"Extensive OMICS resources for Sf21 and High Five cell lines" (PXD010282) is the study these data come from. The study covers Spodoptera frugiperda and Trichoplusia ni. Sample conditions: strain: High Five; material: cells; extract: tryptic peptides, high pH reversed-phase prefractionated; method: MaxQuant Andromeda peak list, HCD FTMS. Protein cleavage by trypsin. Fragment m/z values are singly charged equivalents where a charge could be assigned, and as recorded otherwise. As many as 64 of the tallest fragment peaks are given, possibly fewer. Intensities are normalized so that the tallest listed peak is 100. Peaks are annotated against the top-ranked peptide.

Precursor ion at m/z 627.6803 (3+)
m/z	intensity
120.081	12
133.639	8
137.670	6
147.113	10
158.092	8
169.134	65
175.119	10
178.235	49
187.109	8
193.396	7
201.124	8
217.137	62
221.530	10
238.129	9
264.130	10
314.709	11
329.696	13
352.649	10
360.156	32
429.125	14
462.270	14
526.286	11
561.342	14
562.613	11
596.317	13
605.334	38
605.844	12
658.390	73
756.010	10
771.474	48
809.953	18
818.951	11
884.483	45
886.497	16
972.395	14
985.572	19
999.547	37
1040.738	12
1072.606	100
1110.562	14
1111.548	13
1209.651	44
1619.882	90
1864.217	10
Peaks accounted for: y10 1072.606 | b15 1619.882 | y6 658.390 | a2 217.137 | y7 771.474 | y16++ 884.483 | y11 1209.651 | y11++ 605.334 | y9 985.572 | y15-H2O++ 809.953 | y8 886.497 | y5 561.342 | b10 1110.562 | y4 462.270 | y11-H2O++ 596.317 | y6++ 329.696 | y15++ 818.951 | y1 175.119 | int. SV 187.109 | int. SL 201.124 | y1-NH3 158.092
Peptide: IMQSLVHSVDLPVSISR, 99%
Mods: none
Elemental formula: C82H141N23O25S
Precursor error: +0.1 ppm
Share of listed intensity explained: 63%
Protein match: Cytochrome b5 reductase 4 isoform X1 (LOC113492580, A0A7E5VC72)
Organism: Trichoplusia ni
Measured neutral mass: 1880.019 Da